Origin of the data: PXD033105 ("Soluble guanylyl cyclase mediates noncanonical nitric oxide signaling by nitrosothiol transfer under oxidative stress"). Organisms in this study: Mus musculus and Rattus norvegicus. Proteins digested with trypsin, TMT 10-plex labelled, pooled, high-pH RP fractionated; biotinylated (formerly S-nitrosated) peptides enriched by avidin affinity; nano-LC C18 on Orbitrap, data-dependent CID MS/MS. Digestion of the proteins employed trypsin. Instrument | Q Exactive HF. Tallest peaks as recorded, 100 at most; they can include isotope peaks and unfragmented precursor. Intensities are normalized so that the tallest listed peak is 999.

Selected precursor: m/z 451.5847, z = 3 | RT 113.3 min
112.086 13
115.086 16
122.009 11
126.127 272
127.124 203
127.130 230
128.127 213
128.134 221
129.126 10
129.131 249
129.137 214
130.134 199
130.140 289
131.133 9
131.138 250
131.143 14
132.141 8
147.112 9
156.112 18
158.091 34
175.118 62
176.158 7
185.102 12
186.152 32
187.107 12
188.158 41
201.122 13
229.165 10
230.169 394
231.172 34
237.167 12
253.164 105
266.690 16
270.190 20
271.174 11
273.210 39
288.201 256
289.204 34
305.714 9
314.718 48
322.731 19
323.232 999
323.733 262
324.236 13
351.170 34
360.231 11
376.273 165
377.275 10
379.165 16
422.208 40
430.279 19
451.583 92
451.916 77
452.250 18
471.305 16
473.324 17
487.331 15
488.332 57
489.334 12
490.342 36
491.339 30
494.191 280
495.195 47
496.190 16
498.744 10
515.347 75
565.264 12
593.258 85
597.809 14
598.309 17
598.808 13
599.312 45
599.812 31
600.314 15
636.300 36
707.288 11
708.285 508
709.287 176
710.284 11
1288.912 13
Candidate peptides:
1. [TMT6plex]-C[Methylthio]DVDIRK[TMT6plex] [0.99]
Mods: a TMT 6/10/11-plex tag on the N-terminus, methylthio (MMTS) blocking on C1 and a TMT 6/10/11-plex tag on K7 | Matched intensity: 83% | Neutral mass: 1351.732 Da
Interpreted peaks:
mz,ion
376.27,y1 +K[TMT6plex]
266.69,y2^2+ +R
323.23,y3^2+ +I
430.28,y5^2+ +VD
379.17,b1 +[TMT6plex]-C[Methylthio]
494.19,b2 +D
593.26,b3 +V
708.29,b4 +D
515.35,y2-NH3
314.72,y3-NH3^2+
351.17,a1
565.26,a3
451.58,parent^3+
270.19,internal-IR
112.09,Imm-R-NH3
230.17,cleaved tag
126.13,reporter ion
127.12,reporter ion
127.13,reporter ion
128.13,reporter ion
128.13,reporter ion
129.13,reporter ion
129.13,reporter ion
129.14,reporter ion
130.13,reporter ion
130.14,reporter ion
131.13,reporter ion
131.14,reporter ion
131.14,reporter ion
132.14,reporter ion isotope
231.17,cleaved tag isotope
323.73,y3^2+ isotope
324.24,y3^2+ 2nd isotope
377.28,y1 isotope
451.92,parent^3+ isotope
452.25,parent^3+ 2nd isotope
495.20,b2 isotope
709.29,b4 isotope
710.28,b4 2nd isotope